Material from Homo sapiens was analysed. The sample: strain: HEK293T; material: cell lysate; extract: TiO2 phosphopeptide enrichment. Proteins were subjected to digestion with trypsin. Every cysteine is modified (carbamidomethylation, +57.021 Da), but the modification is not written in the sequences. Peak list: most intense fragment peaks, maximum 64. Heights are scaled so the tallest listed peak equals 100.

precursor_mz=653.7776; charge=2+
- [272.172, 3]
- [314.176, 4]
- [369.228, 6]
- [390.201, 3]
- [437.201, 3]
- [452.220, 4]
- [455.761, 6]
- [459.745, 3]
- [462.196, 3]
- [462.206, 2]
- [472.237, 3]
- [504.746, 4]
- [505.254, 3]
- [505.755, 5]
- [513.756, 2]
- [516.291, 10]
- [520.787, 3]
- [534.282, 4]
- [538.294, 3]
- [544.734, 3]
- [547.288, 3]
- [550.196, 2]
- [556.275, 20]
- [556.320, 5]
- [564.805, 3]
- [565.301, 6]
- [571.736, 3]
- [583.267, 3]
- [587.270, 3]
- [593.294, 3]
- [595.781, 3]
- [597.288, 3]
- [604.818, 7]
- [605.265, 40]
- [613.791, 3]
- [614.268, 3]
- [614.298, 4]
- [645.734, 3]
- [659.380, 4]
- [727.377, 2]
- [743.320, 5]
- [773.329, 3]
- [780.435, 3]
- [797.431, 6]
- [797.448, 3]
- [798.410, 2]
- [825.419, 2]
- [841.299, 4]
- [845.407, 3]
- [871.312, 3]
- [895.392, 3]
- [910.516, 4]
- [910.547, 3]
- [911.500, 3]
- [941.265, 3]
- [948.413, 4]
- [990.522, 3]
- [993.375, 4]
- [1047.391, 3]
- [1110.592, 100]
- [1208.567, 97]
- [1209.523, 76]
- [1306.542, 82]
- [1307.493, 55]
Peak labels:
1306.542  prec
504.746  y8-H3PO4(2+)
993.375  y7
314.176  b3
659.380  y5
948.413  b8-H3PO4
544.734  y8-H2O(2+)
895.392  y7-H3PO4
390.201  y3
550.196  b5-H3PO4
Putative peptide: AEIS[Phospho]S[Phospho]IRENK (0.90)
Mods: phosphorylation on S4 and phosphorylation on S5
Calculated monoisotopic mass: 1305.5367 Da
Error: +3.0 ppm
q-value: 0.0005
Protein match: Ankycorbin (RAI14, Q9P0K7)
Taxon: Homo sapiens
Order taken from the database: A1-I3, I6-R7, E8-K10